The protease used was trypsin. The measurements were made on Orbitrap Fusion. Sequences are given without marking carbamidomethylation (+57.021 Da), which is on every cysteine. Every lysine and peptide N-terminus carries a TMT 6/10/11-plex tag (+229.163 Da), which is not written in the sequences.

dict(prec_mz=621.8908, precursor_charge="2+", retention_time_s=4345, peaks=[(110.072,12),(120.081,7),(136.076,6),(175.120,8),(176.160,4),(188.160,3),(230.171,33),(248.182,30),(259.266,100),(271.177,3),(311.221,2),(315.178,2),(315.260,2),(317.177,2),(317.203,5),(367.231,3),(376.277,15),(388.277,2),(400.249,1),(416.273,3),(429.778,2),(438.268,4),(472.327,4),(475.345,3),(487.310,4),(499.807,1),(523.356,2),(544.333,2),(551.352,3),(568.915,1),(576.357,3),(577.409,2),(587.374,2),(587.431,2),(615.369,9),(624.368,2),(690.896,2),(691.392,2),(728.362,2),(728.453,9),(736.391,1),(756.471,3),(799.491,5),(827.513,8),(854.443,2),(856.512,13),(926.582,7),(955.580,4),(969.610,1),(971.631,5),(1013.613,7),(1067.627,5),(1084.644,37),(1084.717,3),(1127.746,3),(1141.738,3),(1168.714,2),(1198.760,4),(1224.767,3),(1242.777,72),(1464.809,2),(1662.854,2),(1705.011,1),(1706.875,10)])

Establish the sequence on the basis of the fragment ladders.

Precursor record: m/z 621.8908 | charge 2+ | neutral mass 1241.767 Da.

y fragments, read from the C-terminus, starting with one water and one proton (19.018):
y1 175.120: +156.102 = R
y? 756.471: +581.351 = a gap (residues unknown)
y? 827.513: +71.042 = A
y? 926.582: +99.069 = V
End of the y ladder to MH+: 316.19 = S with the terminal +229.16

We read the b series from the N-terminus, starting from a proton (1.007):
b1 317.203: +316.196 = S with the terminal +229.16
b2 416.273: +99.070 = V
b3 487.310: +71.037 = A
b4 544.333: +57.023 = G
b5 615.369: +71.036 = A
b6 728.453: +113.084 = L/I
b7 799.491: +71.038 = A
b8 856.512: +57.021 = G
b9 955.580: +99.068 = V
Gap from the last b ion to MH+ - H2O: 269.18 = tentatively L/I + R, order unknown

Across the two ladders, b 955.580 to the complement of y 175.120: 113.08 = L/I

The spectrum is assigned to SVAGALAGVLR, calculated mass 1241.766 Da. The masses do not tell L from I, so that choice is not read from the ladders.

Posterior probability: 99%
What each peak is: y1+ = 175.120; cleaved tag = 230.171; y2-NH3+ = 271.177; b1+ = 317.203; a2+ = 388.277; b2+ = 416.273; b3+ = 487.310; b4+ = 544.333; a5+ = 587.374; b5+ = 615.369; b6+ = 728.453; y8+ = 756.471; b7+ = 799.491; y9+ = 827.513; b8+ = 856.512; y10+ = 926.582; b9+ = 955.580; precursor+ = 1242.777